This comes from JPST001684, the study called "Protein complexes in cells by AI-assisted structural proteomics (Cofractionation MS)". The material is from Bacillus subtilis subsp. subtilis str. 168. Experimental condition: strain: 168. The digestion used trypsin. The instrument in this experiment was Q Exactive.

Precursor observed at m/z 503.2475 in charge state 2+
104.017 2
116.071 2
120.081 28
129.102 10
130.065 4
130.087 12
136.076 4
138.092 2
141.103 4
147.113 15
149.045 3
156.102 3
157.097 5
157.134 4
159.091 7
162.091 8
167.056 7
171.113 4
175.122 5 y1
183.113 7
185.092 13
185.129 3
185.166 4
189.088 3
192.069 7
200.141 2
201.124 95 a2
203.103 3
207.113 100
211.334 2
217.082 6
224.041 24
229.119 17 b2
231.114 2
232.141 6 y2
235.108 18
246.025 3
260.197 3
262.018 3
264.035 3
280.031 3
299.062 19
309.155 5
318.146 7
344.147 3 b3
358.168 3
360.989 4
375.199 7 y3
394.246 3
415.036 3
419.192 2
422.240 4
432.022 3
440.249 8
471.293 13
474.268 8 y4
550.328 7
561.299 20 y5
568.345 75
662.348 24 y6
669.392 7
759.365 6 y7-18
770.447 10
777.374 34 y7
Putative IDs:
* DLDTSVE(+14.02)GR, probability 0.90
PTMs: methylation on E7
Formula: C40H68N12O18
Monoisotopic mass: 1004.4775 Da
Error: +3.0 ppm
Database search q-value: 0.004
Species: Bacillus subtilis
Residues whose order the peaks leave open: D1-L2